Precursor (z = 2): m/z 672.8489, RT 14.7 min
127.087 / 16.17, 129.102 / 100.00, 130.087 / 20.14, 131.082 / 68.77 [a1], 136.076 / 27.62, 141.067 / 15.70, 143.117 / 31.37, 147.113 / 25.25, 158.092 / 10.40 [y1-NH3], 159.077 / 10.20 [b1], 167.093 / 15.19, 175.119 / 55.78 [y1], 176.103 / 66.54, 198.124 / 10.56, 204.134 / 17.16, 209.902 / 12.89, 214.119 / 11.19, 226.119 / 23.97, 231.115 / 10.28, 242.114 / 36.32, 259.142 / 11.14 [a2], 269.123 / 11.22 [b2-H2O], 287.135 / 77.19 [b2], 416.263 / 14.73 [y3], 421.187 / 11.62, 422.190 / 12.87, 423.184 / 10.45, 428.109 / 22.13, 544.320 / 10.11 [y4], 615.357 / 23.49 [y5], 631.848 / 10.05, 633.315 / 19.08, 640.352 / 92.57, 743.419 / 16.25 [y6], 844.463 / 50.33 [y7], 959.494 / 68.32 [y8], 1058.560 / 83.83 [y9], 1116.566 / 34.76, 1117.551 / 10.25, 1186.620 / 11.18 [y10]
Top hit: [Carbamidomethyl]-TQVDTQAQQLR (probable, 85%)
Mods: carbamidomethylation on the N-terminus
Elemental formula: C54H93N19O21
Calculated mass: 1343.6793 Da
Backbone bonds with an ion: 9 of 10
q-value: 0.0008
Neutral mass: 1343.683 Da
Stretches of unproven order: Q9-L10

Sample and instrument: Digested with trypsin. Instrument: Q Exactive HF, HCD.